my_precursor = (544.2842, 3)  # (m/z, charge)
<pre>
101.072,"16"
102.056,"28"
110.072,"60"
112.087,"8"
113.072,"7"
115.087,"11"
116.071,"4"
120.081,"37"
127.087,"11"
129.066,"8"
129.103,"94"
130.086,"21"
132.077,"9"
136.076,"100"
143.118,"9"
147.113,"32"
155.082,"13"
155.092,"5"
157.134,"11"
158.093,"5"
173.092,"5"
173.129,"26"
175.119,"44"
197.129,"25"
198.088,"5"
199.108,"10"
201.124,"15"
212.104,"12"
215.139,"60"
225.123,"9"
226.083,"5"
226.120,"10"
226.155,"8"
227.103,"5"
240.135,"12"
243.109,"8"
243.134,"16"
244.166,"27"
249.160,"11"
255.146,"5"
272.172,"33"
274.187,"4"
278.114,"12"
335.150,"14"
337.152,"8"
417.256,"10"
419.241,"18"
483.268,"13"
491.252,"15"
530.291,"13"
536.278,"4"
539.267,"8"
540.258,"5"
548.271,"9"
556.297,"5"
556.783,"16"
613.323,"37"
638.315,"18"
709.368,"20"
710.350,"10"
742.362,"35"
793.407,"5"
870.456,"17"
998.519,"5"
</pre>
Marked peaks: 175.119 (y1); 272.172 (y2); 419.241 (y3); 556.297 (y4); 613.323 (y5); 742.362 (y6); 870.456 (y7); 998.519 (y8); 556.783 (y9++); 638.315 (y10++); 243.134 (b2); 158.093 (y1-NH3); 255.146 (y2-NH3); 539.267 (y4-NH3); 491.252 (y8-NH3++); 548.271 (y9-NH3++); 225.123 (b2-H2O); 102.056 (a1); 215.139 (a2); 243.109 (NQ internal); 278.114 (YN internal); 101.072 (immonium Q); 110.072 (immonium H); 112.087 (immonium R-NH3); 120.081 (immonium F); 136.076 (immonium Y)
Top hit: ELIYNQKEGHFPR 99%
Chemical formula: C74H111N21O21
Theoretical neutral mass: 1629.8263 Da
Mass error: +2.7 ppm
Explained intensity: 55%
Cleavages seen: 11 of 12
Measured neutral mass: 1629.831 Da

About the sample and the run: The material is from Homo sapiens. Conditions of this sample: material: peripheral blood mononuclear cells; treatment: untreated control; extract: cytoplasmic proteins; method: LC-MS/MS, Q Exactive. Enzyme used for proteolysis: trypsin. MS2 fragmentation method: HCD.